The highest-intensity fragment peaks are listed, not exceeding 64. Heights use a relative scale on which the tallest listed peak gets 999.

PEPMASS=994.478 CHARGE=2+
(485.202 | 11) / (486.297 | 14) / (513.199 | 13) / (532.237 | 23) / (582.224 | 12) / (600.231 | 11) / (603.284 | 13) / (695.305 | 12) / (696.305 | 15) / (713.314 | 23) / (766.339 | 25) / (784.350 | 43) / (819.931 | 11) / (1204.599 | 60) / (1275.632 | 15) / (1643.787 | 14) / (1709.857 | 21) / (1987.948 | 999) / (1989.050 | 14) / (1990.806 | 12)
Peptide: YDAYSIAPYSYAHPELK (fairly confident)
Calculated monoisotopic mass: 1986.9363 Da
Intensity explained: 92%
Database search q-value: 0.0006
Measured neutral mass: 1986.941 Da
Order not shown by the fragments: Y1-D2, A3-Y4, P8-H13, P14-K17
Identified fragments: parent (1987.948); y10 (1204.599); b7 (784.350); b7-H2O (766.339); b6 (713.314); y15 (1709.857); y11 (1275.632); y4 (486.297); b4 (513.199); b5-H2O (582.224); b6-H2O (695.305); b5 (600.231); a4 (485.202)

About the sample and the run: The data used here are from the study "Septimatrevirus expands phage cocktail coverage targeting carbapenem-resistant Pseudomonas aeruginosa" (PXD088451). Enzyme: trypsin. Data acquired on timsTOF HT.